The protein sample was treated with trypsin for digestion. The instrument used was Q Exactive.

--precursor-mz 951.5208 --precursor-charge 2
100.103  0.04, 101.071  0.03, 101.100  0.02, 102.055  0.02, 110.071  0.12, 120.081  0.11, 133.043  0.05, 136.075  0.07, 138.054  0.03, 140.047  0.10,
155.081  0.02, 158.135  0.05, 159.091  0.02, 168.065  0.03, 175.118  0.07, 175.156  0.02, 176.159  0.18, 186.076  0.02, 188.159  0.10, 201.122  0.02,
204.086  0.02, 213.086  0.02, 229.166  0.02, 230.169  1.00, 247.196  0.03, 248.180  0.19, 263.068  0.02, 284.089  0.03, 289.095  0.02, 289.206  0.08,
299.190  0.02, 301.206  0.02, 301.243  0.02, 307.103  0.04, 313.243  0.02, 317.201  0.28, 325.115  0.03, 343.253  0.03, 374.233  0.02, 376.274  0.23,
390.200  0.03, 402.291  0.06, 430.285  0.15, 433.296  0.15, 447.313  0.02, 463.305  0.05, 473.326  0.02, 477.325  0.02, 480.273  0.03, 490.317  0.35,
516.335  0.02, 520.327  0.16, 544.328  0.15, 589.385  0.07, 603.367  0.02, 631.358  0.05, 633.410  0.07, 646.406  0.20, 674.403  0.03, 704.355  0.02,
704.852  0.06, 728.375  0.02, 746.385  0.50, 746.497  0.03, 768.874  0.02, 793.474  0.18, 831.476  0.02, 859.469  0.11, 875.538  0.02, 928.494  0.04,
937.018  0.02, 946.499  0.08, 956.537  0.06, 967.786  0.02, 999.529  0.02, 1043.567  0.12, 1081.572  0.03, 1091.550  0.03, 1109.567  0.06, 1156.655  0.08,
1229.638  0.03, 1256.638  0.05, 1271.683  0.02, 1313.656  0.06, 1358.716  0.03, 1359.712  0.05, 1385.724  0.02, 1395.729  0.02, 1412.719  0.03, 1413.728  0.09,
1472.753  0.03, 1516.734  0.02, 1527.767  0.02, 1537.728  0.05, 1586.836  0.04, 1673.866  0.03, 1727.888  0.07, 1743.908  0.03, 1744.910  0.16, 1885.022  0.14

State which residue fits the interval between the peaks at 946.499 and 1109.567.
The residue matching the gap of 163.068 is tyrosine (Y), residue mass 163.063.

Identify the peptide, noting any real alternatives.
[TMT6plex]-SLNSDISYFGVGGK[TMT6plex], probability 99%

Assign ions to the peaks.
376.27: y1
433.30: y2
490.32: y3
589.39: y4
646.41: y5
793.47: y6
956.54: y7
1043.57: y8
1156.66: y9
1271.68: y10
1358.72: y11
1472.75: y12
317.20: b1
430.29: b2
544.33: b3
631.36: b4
746.39: b5
859.47: b6
946.50: b7
1109.57: b8
1256.64: b9
1313.66: b10
1412.72: b11
728.38: b5-H2O
928.49: b7-H2O
1091.55: b8-H2O
289.21: a1
402.29: a2
516.34: a3
603.37: a4
831.48: a6
1081.57: a8
201.12: int(IS)
120.08: imm F
136.08: imm Y
230.17: whole tag

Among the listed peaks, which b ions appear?
b1, b2, b3, b4, b5, b6, b7, b8, b9, b10 and b11.

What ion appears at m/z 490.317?
The ion y3 gives the peak at m/z 490.317; it corresponds to the last 3 residues (GGK), charge 1+.

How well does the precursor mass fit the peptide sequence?
m/z (calc) = 951.5223; error = -1.6 ppm.

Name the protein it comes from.
SMC hinge domain-containing protein (NEMVEDRAFT_v1g170847, A7SI31), residues 150 to 163.